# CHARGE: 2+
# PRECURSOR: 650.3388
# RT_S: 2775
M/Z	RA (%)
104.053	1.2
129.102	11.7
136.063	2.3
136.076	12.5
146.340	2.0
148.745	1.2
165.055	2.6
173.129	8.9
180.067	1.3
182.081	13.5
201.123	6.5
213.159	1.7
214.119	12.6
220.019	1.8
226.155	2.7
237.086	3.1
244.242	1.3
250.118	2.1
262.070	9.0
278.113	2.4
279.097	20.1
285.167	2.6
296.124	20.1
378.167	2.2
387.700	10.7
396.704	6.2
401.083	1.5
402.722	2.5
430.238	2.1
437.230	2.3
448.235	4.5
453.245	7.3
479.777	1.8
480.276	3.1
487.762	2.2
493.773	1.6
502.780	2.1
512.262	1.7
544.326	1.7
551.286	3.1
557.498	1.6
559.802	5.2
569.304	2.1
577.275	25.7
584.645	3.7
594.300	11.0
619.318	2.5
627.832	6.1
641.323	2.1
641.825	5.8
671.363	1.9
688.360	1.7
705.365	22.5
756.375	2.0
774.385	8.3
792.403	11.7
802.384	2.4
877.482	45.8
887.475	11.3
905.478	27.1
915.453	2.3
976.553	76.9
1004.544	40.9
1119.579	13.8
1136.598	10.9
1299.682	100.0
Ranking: {"RQYEKSIVNY": "very high"}
Chemical formula: C58H90N16O18
Precursor error: +0.9 ppm
Share of listed intensity explained: 58%
Bonds covered: 8 of 9
From protein: Alpha-actinin-1 (ACTN1, P12814)
Position in protein: 672-681
Taxon: Homo sapiens
Marked peaks:
136.076,immonium Y
173.129,internal SI-CO
182.081,y1
201.123,internal SI
213.159,internal IV
214.119,internal VN
278.113,y2-H2O
279.097,y2-NH3
285.167,b2
296.124,y2
378.167,y3-NH3
387.700,b6-H2O^2
396.704,b6^2
448.235,b3
453.245,b7^2
493.773,b8-H2O^2
502.780,b8^2
551.286,b9-NH3^2
559.802,b9^2
577.275,b4
641.825,precursor-NH3^2
705.365,b5
774.385,b6-H2O
792.403,b6
887.475,b7-H2O
905.478,b7
976.553,a8
1004.544,b8

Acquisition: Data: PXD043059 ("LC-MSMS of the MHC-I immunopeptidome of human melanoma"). The origin of the sample is Homo sapiens. The sample: extract: MHC class I immunoprecipitated peptides. The spectra come from peptides that were not subjected to protease digestion. Instrument used: orbitrap.